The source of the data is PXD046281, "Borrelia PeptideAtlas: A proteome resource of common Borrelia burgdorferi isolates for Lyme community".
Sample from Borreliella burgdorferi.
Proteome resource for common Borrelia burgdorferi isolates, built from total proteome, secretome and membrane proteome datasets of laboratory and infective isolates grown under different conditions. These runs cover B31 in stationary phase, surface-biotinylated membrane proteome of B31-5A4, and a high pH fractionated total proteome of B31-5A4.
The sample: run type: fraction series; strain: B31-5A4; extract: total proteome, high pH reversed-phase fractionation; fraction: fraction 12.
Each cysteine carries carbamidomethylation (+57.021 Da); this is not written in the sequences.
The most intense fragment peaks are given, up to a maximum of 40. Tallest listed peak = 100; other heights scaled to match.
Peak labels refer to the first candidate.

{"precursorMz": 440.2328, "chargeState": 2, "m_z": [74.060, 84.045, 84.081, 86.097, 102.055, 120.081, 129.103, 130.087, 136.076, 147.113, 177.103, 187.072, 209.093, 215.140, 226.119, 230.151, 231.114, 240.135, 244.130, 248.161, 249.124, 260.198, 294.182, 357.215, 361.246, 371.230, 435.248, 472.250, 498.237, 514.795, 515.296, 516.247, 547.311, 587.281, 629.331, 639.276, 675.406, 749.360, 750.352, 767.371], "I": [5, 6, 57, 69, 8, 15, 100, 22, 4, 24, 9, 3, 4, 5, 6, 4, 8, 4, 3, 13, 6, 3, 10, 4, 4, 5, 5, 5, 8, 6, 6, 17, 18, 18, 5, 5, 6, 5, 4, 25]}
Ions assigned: 147.113 [y1+], 294.182 [y2+], 357.215 [b3+], 472.250 [b4+], 129.103 [y1-H2O+], 130.087 [y1-NH3+], 84.081 [immonium K-NH3], 86.097 [immonium L/I], 120.081 [immonium F]
Candidates:
1. KIDN(deam)NFK, probability 90%
2. KIDNN(deam)FK, probability 10%
PTMs: deamidation on N4 | Calculated mass: 878.4498 Da | Matched intensity: 57% | Bond coverage: 4 of 6 | Observed mass: 878.451 Da | Stretches of unproven order: K1-D3